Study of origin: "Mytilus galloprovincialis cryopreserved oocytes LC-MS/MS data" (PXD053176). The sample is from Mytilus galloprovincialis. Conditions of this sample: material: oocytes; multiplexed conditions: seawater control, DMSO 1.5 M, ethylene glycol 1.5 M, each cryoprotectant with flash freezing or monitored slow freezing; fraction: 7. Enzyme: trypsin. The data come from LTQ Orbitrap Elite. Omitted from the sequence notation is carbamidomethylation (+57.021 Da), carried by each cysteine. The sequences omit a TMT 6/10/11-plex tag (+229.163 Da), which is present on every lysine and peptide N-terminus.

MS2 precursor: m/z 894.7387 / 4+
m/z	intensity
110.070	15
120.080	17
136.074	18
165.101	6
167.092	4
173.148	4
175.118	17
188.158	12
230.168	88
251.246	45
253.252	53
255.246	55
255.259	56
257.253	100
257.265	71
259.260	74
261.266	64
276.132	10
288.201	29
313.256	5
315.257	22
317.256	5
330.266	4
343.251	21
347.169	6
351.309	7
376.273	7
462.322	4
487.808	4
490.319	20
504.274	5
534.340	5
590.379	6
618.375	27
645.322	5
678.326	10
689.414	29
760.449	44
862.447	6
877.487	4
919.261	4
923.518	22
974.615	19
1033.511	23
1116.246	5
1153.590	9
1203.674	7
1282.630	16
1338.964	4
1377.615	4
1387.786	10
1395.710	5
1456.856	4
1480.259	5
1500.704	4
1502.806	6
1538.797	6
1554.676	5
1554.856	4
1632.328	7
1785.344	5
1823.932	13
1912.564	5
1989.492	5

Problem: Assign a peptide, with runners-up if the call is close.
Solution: LFQAAYTEEIKSYADAINDKLSELR
Assignment confidence: 0.99

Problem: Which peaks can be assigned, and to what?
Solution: intact tag = 230.168, b5 = 760.449, b4 = 689.414, y2 = 288.201, b3 = 618.375, b6 = 923.518, a1 = 315.257, b1 = 343.251, b2 = 490.319, y6 = 974.615, Imm-Y = 136.074, Imm-F = 120.080, y1 = 175.118, b9 = 1282.630, y14 = 1823.932, y10 = 1387.786, b8 = 1153.590, y8 = 1203.674, y11 = 1502.806, internal FQA = 347.169, a3 = 590.379, b10 = 1395.710, y4 = 504.274, a2 = 462.322, y6++ = 487.808

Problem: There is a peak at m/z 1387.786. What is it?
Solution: The peak at m/z 1387.786 is assigned to y10, which represents the last 10 residues (AINDKLSELR), charge 1+.

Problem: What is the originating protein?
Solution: VWFD domain-containing protein (MGAL_10B092382A, A0A8B6HNF8), residues 2309 to 2333 (shared; other genes: 1).